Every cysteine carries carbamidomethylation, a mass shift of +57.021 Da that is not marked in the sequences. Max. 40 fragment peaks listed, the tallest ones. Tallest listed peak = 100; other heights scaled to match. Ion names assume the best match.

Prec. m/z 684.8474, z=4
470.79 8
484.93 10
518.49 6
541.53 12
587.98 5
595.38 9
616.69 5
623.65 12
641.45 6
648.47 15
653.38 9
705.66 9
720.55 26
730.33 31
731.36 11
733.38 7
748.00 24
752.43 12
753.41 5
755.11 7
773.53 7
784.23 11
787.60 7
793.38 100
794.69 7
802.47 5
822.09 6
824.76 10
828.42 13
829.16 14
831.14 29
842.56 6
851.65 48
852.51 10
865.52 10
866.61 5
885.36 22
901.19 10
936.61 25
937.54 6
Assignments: 653.38 -> y5, 752.43 -> y6, 865.52 -> y7, 518.49 -> y9++, 828.42 -> y15++, 730.33 -> b7, 484.93 -> b9++, 541.53 -> b10++, 720.55 -> b14++, 851.65 -> b16++, 901.19 -> b17++, 936.61 -> y8 or b18++, 731.36 -> b7 isotope, 753.41 -> y6 isotope, 866.61 -> y7 isotope
Peptide candidates:
- VRSTNGDTHLGGEDFDVALVRHIVE (fairly high)
PTMs: none
Molecular formula: C117H186N36O40
Calculated mass: 2735.3627 Da
Bond coverage: 9 of 24
Source protein: Iron-sulfur cluster biogenesis chaperone, mitochondrial (ssc1, P22774)
Residues: 261-285
Taxon: Schizosaccharomyces pombe
Precursor neutral mass: 2735.360 Da
Order not fixed by the main ion series: V1-D7, T8-H9, G11-D14, F15-D16, R21-E25

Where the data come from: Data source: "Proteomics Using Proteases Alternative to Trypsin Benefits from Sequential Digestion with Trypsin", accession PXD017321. Species of origin: Schizosaccharomyces pombe OY26. Experimental condition: strain: oy26; material: whole cell lysate; extract: in-gel digest with GluC. Enzyme used for proteolysis: Glu-C. The mass spectrometer used was LTQ Orbitrap Elite, with CID as the fragmentation method. Expect fragment mass errors of up to 0.5 m/z.